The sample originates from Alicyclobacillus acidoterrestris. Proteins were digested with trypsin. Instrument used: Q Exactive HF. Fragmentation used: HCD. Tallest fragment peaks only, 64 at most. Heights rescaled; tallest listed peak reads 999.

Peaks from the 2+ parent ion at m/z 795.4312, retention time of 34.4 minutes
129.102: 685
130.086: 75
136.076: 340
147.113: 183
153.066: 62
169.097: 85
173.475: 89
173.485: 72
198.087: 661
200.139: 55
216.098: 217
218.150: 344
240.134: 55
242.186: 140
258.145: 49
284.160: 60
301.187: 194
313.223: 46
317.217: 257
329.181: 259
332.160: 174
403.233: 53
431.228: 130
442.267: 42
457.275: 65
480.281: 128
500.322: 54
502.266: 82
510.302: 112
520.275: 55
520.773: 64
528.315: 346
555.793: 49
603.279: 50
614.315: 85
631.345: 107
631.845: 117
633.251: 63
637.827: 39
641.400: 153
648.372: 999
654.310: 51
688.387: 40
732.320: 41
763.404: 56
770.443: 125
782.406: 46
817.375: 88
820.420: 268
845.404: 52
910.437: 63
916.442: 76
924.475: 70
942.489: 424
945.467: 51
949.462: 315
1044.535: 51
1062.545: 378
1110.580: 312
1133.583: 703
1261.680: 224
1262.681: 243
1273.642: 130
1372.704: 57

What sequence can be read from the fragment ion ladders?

Precursor record: m/z 795.4312 | charge 2+ | neutral mass 1588.848 Da.

y series read C-terminus first; origin at water plus a proton (19.018):
y1 147.113: +128.095 = K
y2 218.150: +71.037 = A
y3 317.217: +99.067 = V
y4 480.281: +163.064 = Y
y6 648.372: +168.091 = a gap that fits A + P (order open)
y7 763.404: +115.032 = D
y8 820.420: +57.016 = G
y9 949.462: +129.042 = E
y10 1062.545: +113.083 = L/I
y11 1133.583: +71.038 = A
y12 1261.680: +128.097 = K
Gap between the last y ion and the whole peptide (MH+): 328.18 = a gap (residues unknown)

We read the b series from the N-terminus, starting from a proton (1.007):
b? 216.098: +215.091 = a gap that fits N + T, or Q + S (order open)
b? 329.181: +113.083 = L/I
b? 457.275: +128.094 = K
b? 528.315: +71.040 = A
b? 641.400: +113.085 = L/I
b? 770.443: +129.043 = E
b? 942.489: +172.046 = a gap that fits D + G (order open)
b? 1110.580: +168.091 = a gap that fits A + P (order open)
b? 1273.642: +163.062 = Y
b? 1372.704: +99.062 = V
Last b ion to whole peptide (MH+, less water): 199.14 = a gap that fits A + K (order open)

These singly charged ions give only part of the sequence: [gap 215.091]LKALEGD[gap 168.091]YVAK. L = Leu or Ile.

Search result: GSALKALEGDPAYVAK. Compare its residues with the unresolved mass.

Gap 215.091 -> GSA (215.091)
Gap 168.091 -> PA (168.090)
Its calculated mass is 1588.846 Da, and the precursor gives 1588.848.

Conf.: 0.99
Interpreted peaks: {"147.113": "y_1", "218.150": "y_2", "317.217": "y_3", "480.281": "y_4", "648.372": "y_6", "763.404": "y_7", "820.420": "y_8", "949.462": "y_9", "1062.545": "y_10", "1133.583": "y_11", "1261.680": "y_12", "631.345": "y_12²⁺", "216.098": "b_3", "329.181": "b_4", "457.275": "b_5", "528.315": "b_6", "641.400": "b_7", "770.443": "b_8", "942.489": "b_10", "520.275": "b_11²⁺", "1110.580": "b_12", "555.793": "b_12²⁺", "1273.642": "b_13", "1372.704": "b_14", "129.102": "y_1-H2O", "130.086": "y_1-NH3", "200.139": "y_2-H2O", "1044.535": "y_10-H2O", "198.087": "b_3-H2O", "510.302": "b_6-H2O", "924.475": "b_10-H2O", "301.187": "a_4", "500.322": "a_6", "169.097": "int. PA", "242.186": "int. LK", "313.223": "int. ALK", "332.160": "int. PAY", "431.228": "int. PAYV", "442.267": "int. KALE", "502.266": "int. PAYVA", "136.076": "immonium Y", "520.773": "b_11²⁺ 13C", "631.845": "y_12²⁺ 13C", "1262.681": "y_12 13C"}